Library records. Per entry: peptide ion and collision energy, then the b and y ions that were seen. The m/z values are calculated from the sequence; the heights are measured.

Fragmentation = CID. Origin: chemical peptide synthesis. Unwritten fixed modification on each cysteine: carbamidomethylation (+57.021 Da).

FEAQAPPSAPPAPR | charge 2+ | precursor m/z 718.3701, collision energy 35
    m=272.172 h=3 "y2"
    m=277.118 h=4 "b2"
    m=348.155 h=6 "b3"
    m=440.262 h=1 "y4"
    m=445.248 h=12 "y9++"
    m=476.214 h=4 "b4"
    m=480.767 h=1 "y10++"
    m=537.314 h=32 "y5"
    m=544.796 h=1 "y11++"
    m=547.251 h=31 "b5"
    m=580.315 h=6 "y12++"
    m=608.352 h=3 "y6"
    m=644.304 h=2 "b6"
    m=792.436 h=5 "y8"
    m=828.389 h=2 "b8"
    m=889.489 h=100 "y9"
    m=899.426 h=23 "b9"
    m=960.526 h=13 "y10"
    m=1088.585 h=1 "y11"
    m=1159.622 h=1 "y12"
    m=1164.568 h=3 "b12"

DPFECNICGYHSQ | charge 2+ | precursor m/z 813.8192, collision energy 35
    m=360.155 h=14 "b3"
    m=371.167 h=16 "y3"
    m=489.198 h=23 "b4"
    m=489.709 h=4 "y8++"
    m=534.231 h=9 "y4"
    m=569.724 h=7 "y9++"
    m=591.252 h=49 "y5"
    m=634.245 h=3 "y10++"
    m=649.229 h=18 "b5"
    m=697.269 h=9 "b11++"
    m=707.779 h=28 "y11++"
    m=740.785 h=20 "b12++"
    m=751.283 h=100 "y6"
    m=756.306 h=27 "y12++"
    m=763.272 h=13 "b6"
    m=864.367 h=21 "y7"
    m=876.356 h=57 "b7"
    m=978.410 h=32 "y8"
    m=1036.386 h=27 "b8"
    m=1093.408 h=6 "b9"
    m=1138.440 h=67 "y9"
    m=1256.471 h=18 "b10"
    m=1267.483 h=29 "y10"
    m=1393.530 h=6 "b11"
    m=1414.551 h=6 "y11"
    m=1480.562 h=3 "b12"

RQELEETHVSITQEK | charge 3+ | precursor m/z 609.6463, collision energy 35
    m=276.155 h=3 "y2"
    m=285.167 h=1 "b2"
    m=404.214 h=2 "y3"
    m=414.210 h=5 "b3"
    m=471.256 h=25 "y8++"
    m=505.262 h=14 "y4"
    m=512.246 h=61 "b8++"
    m=521.780 h=44 "y9++"
    m=527.294 h=3 "b4"
    m=561.781 h=51 "b9++"
    m=586.301 h=7 "y10++"
    m=618.346 h=7 "y5"
    m=656.336 h=15 "b5"
    m=661.839 h=5 "b11++"
    m=705.378 h=100 "y6"
    m=707.365 h=10 "y12++"
    m=712.362 h=9 "b12++"
    m=771.886 h=2 "y13++"
    m=776.392 h=12 "b13++"
    m=785.379 h=45 "b6"
    m=804.446 h=61 "y7"
    m=835.915 h=1 "y14++"
    m=840.913 h=29 "b14++"
    m=886.427 h=34 "b7"
    m=941.505 h=6 "y8"
    m=1023.485 h=5 "b8"
    m=1042.553 h=1 "y9"
    m=1122.554 h=3 "b9"

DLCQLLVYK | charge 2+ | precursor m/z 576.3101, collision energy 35
    m=229.118 h=10 "b2"
    m=310.176 h=49 "y2"
    m=389.149 h=14 "b3"
    m=409.245 h=51 "y3"
    m=462.255 h=100 "y7++"
    m=517.208 h=6 "b4"
    m=518.797 h=4 "y8++"
    m=522.329 h=31 "y4"
    m=630.292 h=22 "b5"
    m=635.413 h=17 "y5"
    m=743.376 h=38 "b6"
    m=763.471 h=37 "y6"
    m=842.444 h=45 "b7"
    m=923.502 h=55 "y7"
    m=1005.507 h=20 "b8"

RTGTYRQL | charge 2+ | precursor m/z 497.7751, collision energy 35
    m=258.156 h=4 "b2"
    m=260.160 h=4 "y2"
    m=315.178 h=2 "b3"
    m=340.690 h=1 "y5++"
    m=368.198 h=76 "b6++"
    m=369.201 h=6 "y6++"
    m=416.225 h=14 "b4"
    m=419.725 h=17 "y7++"
    m=432.228 h=100 "b7++"
    m=579.289 h=26 "b5"
    m=680.373 h=7 "y5"
    m=735.390 h=12 "b6"
    m=737.394 h=26 "y6"
    m=838.442 h=26 "y7"
    m=863.448 h=19 "b7"

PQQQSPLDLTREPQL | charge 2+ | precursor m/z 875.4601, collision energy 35
    m=354.177 h=19 "b3"
    m=357.213 h=32 "y3"
    m=482.236 h=13 "b4"
    m=486.256 h=4 "y4"
    m=542.803 h=1 "y9++"
    m=569.268 h=22 "b5"
    m=591.330 h=2 "y10++"
    m=632.836 h=7 "b11++"
    m=634.846 h=2 "y11++"
    m=642.357 h=36 "y5"
    m=666.321 h=4 "b6"
    m=697.357 h=17 "b12++"
    m=698.875 h=4 "y12++"
    m=743.405 h=45 "y6"
    m=745.884 h=28 "b13++"
    m=762.904 h=16 "y13++"
    m=779.405 h=14 "b7"
    m=809.913 h=92 "b14++"
    m=826.934 h=18 "y14++"
    m=856.489 h=63 "y7"
    m=894.432 h=33 "b8"
    m=971.516 h=30 "y8"
    m=1007.516 h=10 "b9"
    m=1084.600 h=7 "y9"
    m=1108.563 h=10 "b10"
    m=1181.652 h=100 "y10"
    m=1264.664 h=22 "b11"
    m=1268.684 h=45 "y11"
    m=1393.707 h=65 "b12"
    m=1396.743 h=13 "y12"
    m=1490.760 h=3 "b13"
    m=1524.802 h=18 "y13"

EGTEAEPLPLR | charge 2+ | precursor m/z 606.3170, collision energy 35
    m=288.119 h=2 "b3"
    m=385.256 h=32 "y3"
    m=417.162 h=3 "b4"
    m=488.199 h=6 "b5"
    m=498.340 h=2 "y4"
    m=513.285 h=3 "y9++"
    m=595.393 h=100 "y5"
    m=617.241 h=5 "b6"
    m=724.435 h=34 "y6"
    m=795.472 h=18 "y7"
    m=827.378 h=11 "b8"
    m=924.515 h=5 "y8"
    m=1037.515 h=2 "b10"